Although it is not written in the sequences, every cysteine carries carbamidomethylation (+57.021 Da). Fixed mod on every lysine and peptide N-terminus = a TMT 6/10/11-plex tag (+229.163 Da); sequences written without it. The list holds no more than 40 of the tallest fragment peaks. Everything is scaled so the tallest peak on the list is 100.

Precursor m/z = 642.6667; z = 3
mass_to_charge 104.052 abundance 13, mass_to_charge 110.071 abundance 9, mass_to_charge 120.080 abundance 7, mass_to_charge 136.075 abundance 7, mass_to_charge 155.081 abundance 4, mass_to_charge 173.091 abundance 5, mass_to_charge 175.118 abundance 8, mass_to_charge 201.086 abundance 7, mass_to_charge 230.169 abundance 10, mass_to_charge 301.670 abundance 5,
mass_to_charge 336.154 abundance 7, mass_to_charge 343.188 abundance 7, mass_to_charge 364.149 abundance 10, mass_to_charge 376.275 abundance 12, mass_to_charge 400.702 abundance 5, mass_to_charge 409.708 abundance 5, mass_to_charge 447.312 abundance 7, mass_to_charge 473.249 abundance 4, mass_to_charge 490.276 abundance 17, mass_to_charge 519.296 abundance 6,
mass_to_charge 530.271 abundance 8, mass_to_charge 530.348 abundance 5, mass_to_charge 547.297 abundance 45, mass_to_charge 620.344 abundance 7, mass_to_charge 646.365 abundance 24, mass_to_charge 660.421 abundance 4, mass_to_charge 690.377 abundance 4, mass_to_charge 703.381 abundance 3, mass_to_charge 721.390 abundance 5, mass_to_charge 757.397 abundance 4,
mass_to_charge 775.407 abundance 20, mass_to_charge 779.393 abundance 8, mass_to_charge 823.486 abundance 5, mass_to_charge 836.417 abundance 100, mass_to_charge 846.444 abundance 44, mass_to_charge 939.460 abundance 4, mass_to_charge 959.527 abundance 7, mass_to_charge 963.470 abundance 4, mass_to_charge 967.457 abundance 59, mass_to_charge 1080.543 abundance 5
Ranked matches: {"STTTTDMIAEVGPAFR": 0.99}
Modifications: only the fixed ones | Elemental formula: C80[13C]4H137N20[15N]O28S | Precursor error: +0.8 ppm | Bonds covered: 11 of 15 | Protein: ATP-dependent (S)-NAD(P)H-hydrate dehydratase (CARKD, A0ABI7WHA6) | Location: 298-313 | Observed mass: 1924.978 Da
Marked peaks:
175.118 y1
490.276 y4
547.297 y5
646.365 y6
775.407 y7
846.444 y8
959.527 y9
519.296 b3
620.344 b4
721.390 b5
836.417 b6
967.457 b7
1080.543 b8
473.249 y4-NH3
530.271 y5-NH3
757.397 y7-H2O
703.381 b5-H2O
939.460 a7
155.081 GP internal
173.091 AE-CO internal
201.086 AE internal
104.052 imm M
120.080 imm F
230.169 intact tag

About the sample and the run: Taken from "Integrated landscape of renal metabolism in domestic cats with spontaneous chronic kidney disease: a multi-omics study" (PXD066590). Sample: Felis catus. Recorded for this sample: material: kidney cortex. The enzyme used for digestion was trypsin. Instrument: Orbitrap Fusion Lumos.